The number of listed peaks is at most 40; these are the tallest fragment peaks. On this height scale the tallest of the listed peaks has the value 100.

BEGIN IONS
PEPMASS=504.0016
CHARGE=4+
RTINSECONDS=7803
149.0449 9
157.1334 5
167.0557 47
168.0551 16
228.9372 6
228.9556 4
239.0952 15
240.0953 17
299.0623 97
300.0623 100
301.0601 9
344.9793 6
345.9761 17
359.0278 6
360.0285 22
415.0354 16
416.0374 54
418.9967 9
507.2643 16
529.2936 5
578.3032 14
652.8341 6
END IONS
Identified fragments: 507.2643 y_4+, 578.3032 y_5+, 652.8341 b_11++
Assignment: IRKDYEDLAEAMANAFR, probability 0.60; anything else, probability 0.40

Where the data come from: Sample species: Caenorhabditis elegans. Recorded for this sample: material: whole animals, neuronal proteins labelled by TurboID; genotype: pan-neuronal pkc-1(A160E) gain of function; pan-neuronal TurboID; time: young adult; extract: streptavidin-enriched proteins, total peptides. The proteins underwent trypsin digestion. The instrument in this experiment was Q Exactive HF; ions were fragmented by HCD.